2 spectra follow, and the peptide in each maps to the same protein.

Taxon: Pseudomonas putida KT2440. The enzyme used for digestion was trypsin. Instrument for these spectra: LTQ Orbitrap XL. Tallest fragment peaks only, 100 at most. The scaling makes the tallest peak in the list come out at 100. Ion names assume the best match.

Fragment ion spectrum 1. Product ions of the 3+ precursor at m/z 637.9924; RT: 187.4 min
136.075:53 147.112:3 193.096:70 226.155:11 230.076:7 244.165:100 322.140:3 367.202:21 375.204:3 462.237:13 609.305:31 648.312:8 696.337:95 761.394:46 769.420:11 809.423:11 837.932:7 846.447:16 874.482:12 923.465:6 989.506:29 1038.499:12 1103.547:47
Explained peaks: 147.112 y1 +K, 244.165 y2 +P, 375.204 y3 +M, 462.237 y4 +S, 609.305 y5 +F, 696.337 y6 +S, 809.423 y7 +L, 923.465 y8 +N, 1038.499 y9 +D, 846.447 y15++, 648.312 b6, 761.394 b7 +L, 874.482 b8 +I, 989.506 b9 +D, 1103.547 b10 +N, 226.155 y2-H2O, 837.932 y15-NH3++, 193.096 a2, 230.076 internal DN, 322.140 internal SFS, 136.075 imm(Y)
Top candidate: GYGDRVLIDNLSFSMPK (90%); or GYGDRVLIDNLSFAM[+15.9949]PK (5%)
Another sequence also explains some of the peaks.

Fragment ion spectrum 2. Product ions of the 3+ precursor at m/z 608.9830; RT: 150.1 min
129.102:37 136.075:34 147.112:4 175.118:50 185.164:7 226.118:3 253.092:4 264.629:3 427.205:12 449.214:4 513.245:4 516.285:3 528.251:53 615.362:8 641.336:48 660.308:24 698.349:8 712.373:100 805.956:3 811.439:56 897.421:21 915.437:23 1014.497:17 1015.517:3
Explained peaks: 175.118 y1 +R, 427.205 y3 +HD, 528.251 y4 +T, 264.629 y4++, 641.336 y5 +I, 712.373 y6 +A, 811.439 y7 +V, 513.245 b4, 660.308 b5 +F, 915.437 b8 +PGT, 1014.497 b9 +V, 897.421 b8-H2O, 449.214 b8-H2O++, 253.092 internal HD
Top candidate: FLHDFPGTVVAITHDR (99%)

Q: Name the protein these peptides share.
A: Energy-dependent translational throttle protein EttA (ettA, Q88Q24).

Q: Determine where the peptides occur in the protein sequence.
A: FLHDFPGTVVAITHDR (204-219), GYGDRVLIDNLSFSMPK (332-348).

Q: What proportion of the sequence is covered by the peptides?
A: 33 of 555 residues, which is 6%.